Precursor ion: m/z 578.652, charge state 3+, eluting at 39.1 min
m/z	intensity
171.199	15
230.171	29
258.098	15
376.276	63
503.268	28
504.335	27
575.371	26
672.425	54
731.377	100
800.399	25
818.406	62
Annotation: 376.276 (y1 +K(tmt)), 504.335 (y2 +Q), 575.371 (y3 +A), 672.425 (y4 +P), 503.268 (b3 +(tmt)-GES), 731.377 (b5 +ID), 818.406 (b6 +S), 800.399 (b6-H2O), 230.171 (intact tag)
Candidates, best first:
- (tmt)-GESIDSMIPAQK(tmt) (0.99)
Modified residues: a TMT 6/10/11-plex tag on the N-terminus and a TMT 6/10/11-plex tag on K12; Formula: C69[13C]8H130N16[15N]2O24S; Bond coverage: 7 of 11; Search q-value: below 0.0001; Observed mass: 1732.934 Da; Stretches of unproven order: G1-S3, I4-D5, M7-I8

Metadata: Species sampled: Danio rerio. Conditions of this sample: material: testis; time: 21 days exposure. Protease used: trypsin. The instrument was Q Exactive.